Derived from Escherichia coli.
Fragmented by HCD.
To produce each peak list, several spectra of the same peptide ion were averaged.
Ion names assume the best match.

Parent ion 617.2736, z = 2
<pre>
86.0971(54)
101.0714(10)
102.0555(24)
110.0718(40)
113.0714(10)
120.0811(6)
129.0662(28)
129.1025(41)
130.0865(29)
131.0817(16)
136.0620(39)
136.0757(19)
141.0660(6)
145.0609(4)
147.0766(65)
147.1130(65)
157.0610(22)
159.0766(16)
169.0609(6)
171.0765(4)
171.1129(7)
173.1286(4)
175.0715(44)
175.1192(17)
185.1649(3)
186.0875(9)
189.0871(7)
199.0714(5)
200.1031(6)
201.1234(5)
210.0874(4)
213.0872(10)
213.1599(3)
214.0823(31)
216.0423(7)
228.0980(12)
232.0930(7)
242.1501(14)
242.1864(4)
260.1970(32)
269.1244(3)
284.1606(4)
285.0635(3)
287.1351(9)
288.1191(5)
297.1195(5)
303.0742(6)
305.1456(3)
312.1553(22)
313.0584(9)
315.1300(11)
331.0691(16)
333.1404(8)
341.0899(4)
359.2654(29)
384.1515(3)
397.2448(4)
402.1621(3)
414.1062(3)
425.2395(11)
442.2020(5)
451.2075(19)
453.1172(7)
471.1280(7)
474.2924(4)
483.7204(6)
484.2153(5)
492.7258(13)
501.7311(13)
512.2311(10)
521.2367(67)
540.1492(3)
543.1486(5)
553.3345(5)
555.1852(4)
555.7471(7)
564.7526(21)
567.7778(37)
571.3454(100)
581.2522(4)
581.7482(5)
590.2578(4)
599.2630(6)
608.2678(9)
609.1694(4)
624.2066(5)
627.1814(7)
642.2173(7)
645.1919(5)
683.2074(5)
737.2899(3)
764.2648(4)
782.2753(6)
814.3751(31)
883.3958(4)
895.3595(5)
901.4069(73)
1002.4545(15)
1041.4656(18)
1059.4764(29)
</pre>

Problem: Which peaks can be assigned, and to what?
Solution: 86.0971 immonium L/I, 129.1025 y1-H2O, 130.0865 y1-NH3, 131.0817 internal GT-CO, 136.0757 immonium Y, 141.0660 internal GT-H2O, 145.0609 internal SG, 147.0766 a2, 147.1130 y1, 157.0610 b2-H2O, 159.0766 internal GT, 171.0765 internal TS-H2O, 175.0715 b2, 185.1649 internal VL-CO, 189.0871 internal TS, 213.0872 internal PD, 213.1599 internal VL, 214.0823 b3-H2O, 216.0423 immonium Y(ph), 232.0930 b3, 242.1864 y2-H2O, 260.1970 y2, 303.0742 internal SY[Phospho]-CO, 305.1456 a4, 312.1553 internal PDV, 313.0584 internal SY[Phospho]-H2O, 315.1300 b4-H2O, 331.0691 internal SY[Phospho], 333.1404 b4, 341.0899 internal Y[Phospho]P, 359.2654 y3, 402.1621 b5-H2O, 425.2395 internal PDVL, 442.2020 y7-H2O(2+), 451.2075 y7(2+), 474.2924 y4, 492.7258 y8-H2O(2+), 501.7311 y8(2+), 521.2367 y9-H2O(2+), 543.1486 internal SY[Phospho]PD, 553.3345 y5-H2O, 555.1852 internal Y[Phospho]PDV, 564.7526 y10-H2O(2+), 571.3454 y5, 608.2678 precursor-H2O(2+), 645.1919 b6-H2O, 814.3751 y6, 883.3958 y7-H2O, 901.4069 y7, 1002.4545 y8, 1041.4656 y9-H2O, 1059.4764 y9

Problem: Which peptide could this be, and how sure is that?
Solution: SSGTSY[Phospho]PDVLK (secure, 99%)

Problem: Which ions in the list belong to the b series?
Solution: b2, b3 and b4.